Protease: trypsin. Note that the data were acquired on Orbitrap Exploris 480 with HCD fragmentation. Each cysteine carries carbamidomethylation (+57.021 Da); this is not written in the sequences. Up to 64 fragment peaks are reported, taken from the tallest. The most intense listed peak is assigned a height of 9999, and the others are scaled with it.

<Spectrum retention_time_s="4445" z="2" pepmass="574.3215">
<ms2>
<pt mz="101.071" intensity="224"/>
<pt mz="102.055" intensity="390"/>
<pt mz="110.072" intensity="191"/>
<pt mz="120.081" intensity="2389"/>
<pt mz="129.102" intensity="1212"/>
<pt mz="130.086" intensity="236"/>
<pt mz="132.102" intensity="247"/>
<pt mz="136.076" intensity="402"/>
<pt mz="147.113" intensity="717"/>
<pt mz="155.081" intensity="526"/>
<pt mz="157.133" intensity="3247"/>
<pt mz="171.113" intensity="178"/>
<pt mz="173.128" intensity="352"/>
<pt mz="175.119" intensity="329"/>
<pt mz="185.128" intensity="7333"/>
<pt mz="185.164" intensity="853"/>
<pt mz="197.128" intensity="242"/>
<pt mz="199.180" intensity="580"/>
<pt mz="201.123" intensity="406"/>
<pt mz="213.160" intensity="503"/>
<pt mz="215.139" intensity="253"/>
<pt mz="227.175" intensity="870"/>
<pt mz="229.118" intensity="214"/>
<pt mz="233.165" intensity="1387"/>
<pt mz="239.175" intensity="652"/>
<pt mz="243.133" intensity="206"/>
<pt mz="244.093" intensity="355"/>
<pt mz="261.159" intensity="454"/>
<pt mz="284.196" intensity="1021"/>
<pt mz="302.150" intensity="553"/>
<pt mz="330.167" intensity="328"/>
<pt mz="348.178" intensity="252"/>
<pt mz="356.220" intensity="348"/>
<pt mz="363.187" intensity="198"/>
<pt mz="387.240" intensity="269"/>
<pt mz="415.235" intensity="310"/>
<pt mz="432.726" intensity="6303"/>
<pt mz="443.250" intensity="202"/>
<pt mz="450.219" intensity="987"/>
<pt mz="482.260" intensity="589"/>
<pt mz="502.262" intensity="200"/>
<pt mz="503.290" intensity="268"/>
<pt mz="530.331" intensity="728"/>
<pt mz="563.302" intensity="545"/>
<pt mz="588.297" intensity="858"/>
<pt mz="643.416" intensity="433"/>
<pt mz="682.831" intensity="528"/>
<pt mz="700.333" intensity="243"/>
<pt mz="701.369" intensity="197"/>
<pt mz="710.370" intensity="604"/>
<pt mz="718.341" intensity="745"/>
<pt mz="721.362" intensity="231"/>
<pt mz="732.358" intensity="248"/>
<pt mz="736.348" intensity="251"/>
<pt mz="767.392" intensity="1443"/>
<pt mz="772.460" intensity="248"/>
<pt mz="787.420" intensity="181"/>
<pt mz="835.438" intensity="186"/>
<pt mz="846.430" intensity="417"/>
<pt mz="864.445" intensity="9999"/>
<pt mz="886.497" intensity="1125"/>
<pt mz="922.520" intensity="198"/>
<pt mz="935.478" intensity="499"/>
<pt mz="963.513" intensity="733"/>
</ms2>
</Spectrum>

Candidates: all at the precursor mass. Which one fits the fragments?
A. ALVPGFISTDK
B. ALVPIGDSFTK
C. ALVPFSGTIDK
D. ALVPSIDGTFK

A, that is, ALVPGFISTDK. Matched b and y ions stand at 13 for A, 8 for B, 9 for C and 8 for D.

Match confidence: 99%
Marked peaks:
mz,ion
120.081,imm(F)
129.102,y1-H2O
130.086,y1-NH3
147.113,y1
155.081,int. PG
157.133,a2
173.128,int. IS-CO
185.128,b2
185.164,int. LV-CO
197.128,int. VP
201.123,int. IS
213.160,int. LV
233.165,int. FI-CO
261.159,int. FI
284.196,b3
302.150,int. PGF
363.187,y3
415.235,int. PGFI
432.726,y8++
450.219,y4
482.260,y9++
502.262,int. PGFIS
563.302,y5
710.370,y6
767.392,y7
846.430,y8-H2O
864.445,y8
886.497,b9
963.513,y9